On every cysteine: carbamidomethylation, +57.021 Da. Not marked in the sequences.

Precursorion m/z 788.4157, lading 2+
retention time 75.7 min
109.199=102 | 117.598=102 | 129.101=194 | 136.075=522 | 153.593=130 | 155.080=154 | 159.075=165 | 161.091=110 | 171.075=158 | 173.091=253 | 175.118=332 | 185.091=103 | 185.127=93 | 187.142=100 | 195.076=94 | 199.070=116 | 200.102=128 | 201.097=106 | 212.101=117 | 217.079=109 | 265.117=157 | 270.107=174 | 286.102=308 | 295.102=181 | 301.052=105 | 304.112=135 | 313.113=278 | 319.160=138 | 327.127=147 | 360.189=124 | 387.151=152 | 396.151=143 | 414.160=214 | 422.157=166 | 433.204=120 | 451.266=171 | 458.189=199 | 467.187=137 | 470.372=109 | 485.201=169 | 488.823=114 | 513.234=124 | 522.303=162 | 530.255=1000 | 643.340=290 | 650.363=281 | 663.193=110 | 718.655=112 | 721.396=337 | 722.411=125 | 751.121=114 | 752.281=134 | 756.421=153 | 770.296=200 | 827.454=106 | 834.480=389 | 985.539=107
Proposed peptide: LTYEELALLPNDGK - 90%
Modifications: none
Formula: C71H114N16O24
Calculated monoisotopic mass: 1574.8192 Da
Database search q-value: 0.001
From protein: Putative restriction endonuclease domain-containing protein (NITMOv2_3269, A0A0K2GFC9)
Position in protein: 8-21
Organism: Nitrospira moscoviensis
Marked peaks: 530.26 = y5, 136.08 = immonium Y, 643.34 = y6, 129.10 = y1-H2O, 422.16 = internal YEE, 756.42 = y7, 327.13 = internal PND, 319.16 = y3, 513.23 = y5-NH3, 360.19 = b3-H2O, 433.20 = y4, 827.45 = y8, 187.14 = a2

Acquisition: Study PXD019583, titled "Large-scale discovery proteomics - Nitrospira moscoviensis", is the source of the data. Taxonomy: Nitrospira moscoviensis. Experimental condition: run type: fraction series; strain: M-1; genome: NZ_CP011801.1; material: cells; medium: NOB mineral salts medium with nitrite; setting: membrane bioreactor, steady state; extract: soluble protein fraction, high pH reversed-phase fractionated; fraction: high pH fraction 4. The digesting enzyme was trypsin. Analysis was carried out on Q Exactive.